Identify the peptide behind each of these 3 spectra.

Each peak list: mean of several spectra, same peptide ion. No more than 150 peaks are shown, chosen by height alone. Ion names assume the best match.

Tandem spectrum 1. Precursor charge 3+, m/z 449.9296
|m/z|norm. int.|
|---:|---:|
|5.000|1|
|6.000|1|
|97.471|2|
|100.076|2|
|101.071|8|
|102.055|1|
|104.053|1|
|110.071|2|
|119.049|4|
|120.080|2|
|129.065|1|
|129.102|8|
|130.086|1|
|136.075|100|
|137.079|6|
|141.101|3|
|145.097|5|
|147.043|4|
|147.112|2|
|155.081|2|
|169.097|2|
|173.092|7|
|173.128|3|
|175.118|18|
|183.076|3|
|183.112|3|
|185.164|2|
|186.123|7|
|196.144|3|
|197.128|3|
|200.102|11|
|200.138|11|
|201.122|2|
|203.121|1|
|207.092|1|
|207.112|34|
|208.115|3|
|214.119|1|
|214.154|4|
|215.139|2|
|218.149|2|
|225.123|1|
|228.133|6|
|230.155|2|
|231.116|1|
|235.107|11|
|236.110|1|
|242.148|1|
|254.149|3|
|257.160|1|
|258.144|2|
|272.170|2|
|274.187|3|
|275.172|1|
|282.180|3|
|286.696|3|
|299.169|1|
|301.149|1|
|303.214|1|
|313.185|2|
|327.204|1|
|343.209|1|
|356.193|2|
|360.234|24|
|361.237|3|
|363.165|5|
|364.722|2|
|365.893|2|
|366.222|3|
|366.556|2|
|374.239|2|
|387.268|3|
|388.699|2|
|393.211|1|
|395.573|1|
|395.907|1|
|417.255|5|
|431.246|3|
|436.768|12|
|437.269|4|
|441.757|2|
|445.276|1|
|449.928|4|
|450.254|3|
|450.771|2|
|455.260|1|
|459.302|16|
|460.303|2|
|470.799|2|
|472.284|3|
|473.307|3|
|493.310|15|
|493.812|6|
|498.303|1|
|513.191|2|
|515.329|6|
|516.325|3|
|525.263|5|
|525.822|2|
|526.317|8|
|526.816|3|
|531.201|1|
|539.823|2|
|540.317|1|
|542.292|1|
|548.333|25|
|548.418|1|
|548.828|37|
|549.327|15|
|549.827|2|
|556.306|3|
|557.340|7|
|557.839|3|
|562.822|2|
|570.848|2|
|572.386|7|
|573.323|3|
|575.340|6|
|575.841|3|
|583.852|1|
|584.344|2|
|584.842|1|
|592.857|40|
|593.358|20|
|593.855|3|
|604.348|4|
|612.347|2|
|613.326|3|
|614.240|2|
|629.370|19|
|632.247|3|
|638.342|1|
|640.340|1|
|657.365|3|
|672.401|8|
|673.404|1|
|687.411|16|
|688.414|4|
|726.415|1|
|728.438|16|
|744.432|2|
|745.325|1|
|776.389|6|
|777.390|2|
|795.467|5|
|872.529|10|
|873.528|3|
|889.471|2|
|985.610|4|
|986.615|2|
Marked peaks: 136.08 -> imm. Y | 592.86 -> y10^2 | 548.83 -> y9-NH3^2 | 207.11 -> a2 | 548.33 -> y9-H2O^2 | 360.23 -> y3 | 593.36 -> y10^2 iso1 | 175.12 -> y1 | 687.41 -> y6 | 459.30 -> y4 | 493.31 -> y8^2 | 549.33 -> y9-NH3^2 iso1 | 436.77 -> y7^2 | 200.10 -> int(AQ) | 235.11 -> b2 | 872.53 -> y7 | 101.07 -> imm. Q | 557.34 -> y9^2 | 572.39 -> y5 | 186.12 -> int(GK) | 776.39 -> b6 | 137.08 -> imm. Y iso1 | 493.81 -> y8^2 iso1 | 363.17 -> b3 | 449.93 -> p^3 | 214.15 -> int(QI-CO) | 688.41 -> y6 iso1 | 985.61 -> y8 | 437.27 -> y7^2 iso1 | 593.86 -> y10^2 iso2 | 873.53 -> y7 iso1 | 557.84 -> y9^2 iso1 | 208.12 -> a2 iso1 | 361.24 -> y3 iso1 | 286.70 -> y5^2 | 584.34 -> y10-NH3^2 | 230.16 -> y4^2 | 889.47 -> b7 | 549.83 -> y9-NH3^2 iso2 | 460.30 -> y4 iso1 | 986.62 -> y8 iso1 | 388.70 -> b6^2 | 777.39 -> b6 iso1 | 313.19 -> int(AQI) | 583.85 -> y10-H2O^2 | 236.11 -> b2 iso1 | 498.30 -> int(AQIK[Carbamidomethyl]) | 395.57 -> y10^3 | 343.21 -> y3-NH3 | 301.15 -> int(K[Carbamidomethyl]D) | 303.21 -> y2 | 242.15 -> int(QI) | 395.91 -> y10^3 iso1 | 584.84 -> y10-NH3^2 iso1 | 542.29 -> int(QIK[Carbamidomethyl]D)
Matches:
1) YAQIK[Carbamidomethyl]DIVGKR (0.90)
2) YAQIKD[Carbamidomethyl]IVGKR (0.10)
Localization is not certain.
Elemental formula: C60H102N18O17
Monoisotopic mass: 1346.7670 Da
Taxon: Escherichia coli
Stretches of unproven order: none

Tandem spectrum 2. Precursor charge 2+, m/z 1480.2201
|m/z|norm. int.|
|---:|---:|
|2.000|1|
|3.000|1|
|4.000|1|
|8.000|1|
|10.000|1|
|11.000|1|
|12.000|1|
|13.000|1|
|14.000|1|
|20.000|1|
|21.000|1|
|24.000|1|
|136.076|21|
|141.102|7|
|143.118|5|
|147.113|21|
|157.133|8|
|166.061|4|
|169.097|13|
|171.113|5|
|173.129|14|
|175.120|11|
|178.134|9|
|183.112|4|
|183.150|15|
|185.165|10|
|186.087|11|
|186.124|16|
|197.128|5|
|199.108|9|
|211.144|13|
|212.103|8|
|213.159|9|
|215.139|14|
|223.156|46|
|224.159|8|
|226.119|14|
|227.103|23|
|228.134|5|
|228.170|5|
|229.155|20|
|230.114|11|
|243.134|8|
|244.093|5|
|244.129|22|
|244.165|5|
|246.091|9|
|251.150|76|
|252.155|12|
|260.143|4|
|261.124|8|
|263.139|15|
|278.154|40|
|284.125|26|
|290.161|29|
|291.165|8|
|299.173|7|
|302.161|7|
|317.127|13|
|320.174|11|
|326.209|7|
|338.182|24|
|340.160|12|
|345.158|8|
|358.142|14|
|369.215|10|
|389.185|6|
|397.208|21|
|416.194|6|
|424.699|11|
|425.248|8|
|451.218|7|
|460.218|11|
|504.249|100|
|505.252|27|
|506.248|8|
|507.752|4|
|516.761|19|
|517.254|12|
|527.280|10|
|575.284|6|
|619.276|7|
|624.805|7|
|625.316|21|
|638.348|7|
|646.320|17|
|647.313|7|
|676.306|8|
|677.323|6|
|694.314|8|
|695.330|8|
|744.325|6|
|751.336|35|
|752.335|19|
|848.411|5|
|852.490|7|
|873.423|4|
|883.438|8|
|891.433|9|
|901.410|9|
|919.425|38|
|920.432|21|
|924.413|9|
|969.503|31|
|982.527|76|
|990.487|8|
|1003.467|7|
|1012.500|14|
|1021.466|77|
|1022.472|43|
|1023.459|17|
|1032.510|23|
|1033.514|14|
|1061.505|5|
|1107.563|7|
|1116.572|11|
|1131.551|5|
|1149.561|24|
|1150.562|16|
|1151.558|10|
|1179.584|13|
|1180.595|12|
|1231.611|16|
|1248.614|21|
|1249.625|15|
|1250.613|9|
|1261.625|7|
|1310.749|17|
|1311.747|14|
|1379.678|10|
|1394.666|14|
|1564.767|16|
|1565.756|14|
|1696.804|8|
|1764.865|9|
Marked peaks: 504.25 -> y4 | 1021.47 -> y9 | 251.15 -> b2 | 223.16 -> a2 | 1022.47 -> y9 iso1 | 278.15 -> y2 | 919.43 -> b10 | 751.34 -> b8 | 505.25 -> y4 iso1 | 338.18 -> b3 | 1149.56 -> y10 | 1032.51 -> b11 | 227.10 -> int(PE) | 147.11 -> y1 | 920.43 -> b10 iso1 | 752.34 -> b8 iso1 | 1023.46 -> y9 iso2 | 1231.61 -> y11-NH3 | 1150.56 -> y10 iso1 | 1564.77 -> b16 | 1565.76 -> b16 iso1 | 1033.51 -> b11 iso1 | 226.12 -> int(GPA) | 1012.50 -> y18-NH3^2 | 358.14 -> int(PEM) | 169.10 -> int(PA) | 1179.58 -> b12 | 252.16 -> b2 iso1 | 1180.60 -> b12 iso1 | 186.09 -> int(AN) | 320.17 -> b3-H2O | 1151.56 -> y10 iso2 | 901.41 -> b10-H2O | 924.41 -> y8 | 891.43 -> a10 | 199.11 -> int(PE-CO) | 694.31 -> b7 | 676.31 -> b7-H2O | 506.25 -> y4 iso2 | 261.12 -> y2-NH3 | 224.16 -> a2 iso1 | 619.28 -> y5 | 141.10 -> int(PA-CO) | 299.17 -> int(LAN) | 389.19 -> y3-H2O | 228.17 -> int(VK) | 1131.55 -> y10-H2O | 260.14 -> y2-H2O
Matches:
1) HLSPDGSGPALFSLANM[Oxidation]VKPGTFDPEMK (0.99)
Elemental formula: C131H203N33O41S2
Monoisotopic mass: 2958.4256 Da
Taxon: Escherichia coli
Stretches of unproven order: H1-L2, P4-S7, P9-A10, S13-N16, M17-V18, G21-F23, P25-E26

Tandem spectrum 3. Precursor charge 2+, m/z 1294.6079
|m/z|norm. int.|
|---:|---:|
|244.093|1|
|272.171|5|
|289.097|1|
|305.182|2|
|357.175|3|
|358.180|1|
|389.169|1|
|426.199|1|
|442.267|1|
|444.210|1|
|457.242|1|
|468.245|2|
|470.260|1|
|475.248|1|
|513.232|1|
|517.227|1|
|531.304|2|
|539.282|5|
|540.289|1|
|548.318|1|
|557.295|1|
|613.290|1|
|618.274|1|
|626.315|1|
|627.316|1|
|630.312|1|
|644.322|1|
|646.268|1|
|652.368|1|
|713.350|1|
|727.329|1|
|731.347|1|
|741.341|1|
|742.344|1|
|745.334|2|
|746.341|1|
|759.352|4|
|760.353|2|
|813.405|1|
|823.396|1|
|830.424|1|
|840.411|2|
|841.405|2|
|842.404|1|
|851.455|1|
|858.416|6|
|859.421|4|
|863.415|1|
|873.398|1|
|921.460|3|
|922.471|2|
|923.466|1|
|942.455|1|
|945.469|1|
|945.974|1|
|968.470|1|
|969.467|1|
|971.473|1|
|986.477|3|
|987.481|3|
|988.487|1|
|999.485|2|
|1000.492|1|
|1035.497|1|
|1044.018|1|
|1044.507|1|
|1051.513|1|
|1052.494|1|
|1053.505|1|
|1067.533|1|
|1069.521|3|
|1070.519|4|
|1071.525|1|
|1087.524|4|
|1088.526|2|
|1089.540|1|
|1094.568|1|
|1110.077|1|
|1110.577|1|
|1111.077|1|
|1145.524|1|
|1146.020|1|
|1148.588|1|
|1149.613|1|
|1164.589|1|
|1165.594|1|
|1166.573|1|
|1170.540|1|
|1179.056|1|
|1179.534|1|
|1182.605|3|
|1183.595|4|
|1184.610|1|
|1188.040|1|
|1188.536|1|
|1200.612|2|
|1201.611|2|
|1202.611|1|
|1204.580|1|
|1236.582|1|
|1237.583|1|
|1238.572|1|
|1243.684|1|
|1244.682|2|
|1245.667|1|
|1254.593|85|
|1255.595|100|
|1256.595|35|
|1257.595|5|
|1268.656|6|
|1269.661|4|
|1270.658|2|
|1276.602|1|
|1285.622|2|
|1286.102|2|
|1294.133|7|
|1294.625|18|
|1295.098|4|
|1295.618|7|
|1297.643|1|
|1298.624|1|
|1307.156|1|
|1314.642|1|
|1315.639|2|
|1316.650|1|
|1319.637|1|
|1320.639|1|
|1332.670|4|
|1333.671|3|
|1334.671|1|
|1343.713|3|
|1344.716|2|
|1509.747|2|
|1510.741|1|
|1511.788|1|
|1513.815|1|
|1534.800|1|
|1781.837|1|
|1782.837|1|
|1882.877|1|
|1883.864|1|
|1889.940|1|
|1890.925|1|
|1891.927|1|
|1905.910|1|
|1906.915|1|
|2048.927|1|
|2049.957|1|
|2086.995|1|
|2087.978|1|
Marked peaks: 539.28 -> y5 | 468.25 -> y4 | 1285.62 -> p-H2O^2 | 305.18 -> y3 | 1286.10 -> p-NH3^2 | 1509.75 -> y14 | 1781.84 -> y17 | 1204.58 -> y11 | 1052.49 -> b20-NH3^2 | 1067.53 -> y10 | 1238.57 -> b12 iso1 | 1237.58 -> b12 | 2087.98 -> y20 | 1044.51 -> y20^2 | 540.29 -> y5 iso1 | 1882.88 -> y18 | 1782.84 -> y17 iso1 | 2049.96 -> b19 | 1510.74 -> y14 iso1 | 652.37 -> y6 | 1236.58 -> y23-NH3^2 | 1035.50 -> y20-H2O^2 | 1179.53 -> y22-H2O^2 | 851.46 -> y8 | 1883.86 -> y18 iso1
Matches:
1) VIC[Carbamidomethyl]QGF[Deamidated]TGSQGTFHSEQAIAYGTK (0.90)
Elemental formula: C113H170N30O38S
Monoisotopic mass: 2587.2013 Da
Taxon: Escherichia coli
Stretches of unproven order: V1-Q4, G5-F6, G8-Q10, G11-T12, S15-E16, Q17-A18, G22-K24

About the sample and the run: The sample analysed here came from Escherichia coli. Method used for fragmentation: HCD.